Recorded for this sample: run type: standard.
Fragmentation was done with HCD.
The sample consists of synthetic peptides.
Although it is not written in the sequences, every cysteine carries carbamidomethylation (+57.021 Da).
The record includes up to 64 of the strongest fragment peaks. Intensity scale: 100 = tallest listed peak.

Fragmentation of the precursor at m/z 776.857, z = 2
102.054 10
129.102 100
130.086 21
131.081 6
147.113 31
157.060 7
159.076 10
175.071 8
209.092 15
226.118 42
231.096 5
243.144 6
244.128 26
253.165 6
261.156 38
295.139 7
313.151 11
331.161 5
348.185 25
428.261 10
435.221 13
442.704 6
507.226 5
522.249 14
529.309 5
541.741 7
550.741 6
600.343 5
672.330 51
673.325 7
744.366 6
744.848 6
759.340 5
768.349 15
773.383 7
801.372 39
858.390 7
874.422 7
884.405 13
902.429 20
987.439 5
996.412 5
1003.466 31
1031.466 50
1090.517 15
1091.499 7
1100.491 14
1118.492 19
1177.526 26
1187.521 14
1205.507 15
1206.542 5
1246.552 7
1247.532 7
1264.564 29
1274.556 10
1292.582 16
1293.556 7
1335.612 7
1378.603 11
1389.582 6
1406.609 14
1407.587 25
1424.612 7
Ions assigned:
  102.05 Imm-E
  129.10 y1-18
  130.09 y1-17
  131.08 a2
  147.11 y1
  157.06 internal SS-18
  159.08 b2
  175.07 internal SS
  231.10 internal ET
  243.14 y2-18
  244.13 y2-17
  261.16 y2
  331.16 y3-17
  348.19 y3
  428.26 b4
  435.22 y4
  442.70 b8-18^2
  507.23 b9-18^2
  522.25 y5
  550.74 b10-18^2
  672.33 b6
  768.35 p-17^2
  773.38 a7
  801.37 b7
  874.42 a8
  884.41 b8-18
  902.43 b8
  996.41 y9
  1003.47 a9
  1031.47 b9
  1100.49 b10-18
  1118.49 b10
  1177.53 a11
  1187.52 b11-18
  1205.51 b11
  1264.56 a12
  1274.56 b12-18
  1292.58 b12
  1378.60 a13
  1389.58 b13-17
  1406.61 b13
Sequence: SALREDETESSSNK
Confidence: 99%
Alternatives: none found
PTMs: none
Intensity explained: 78%
Backbone bonds with an ion: 11 of 13
Order not fixed by the main ion series: S1-A2, L3-R4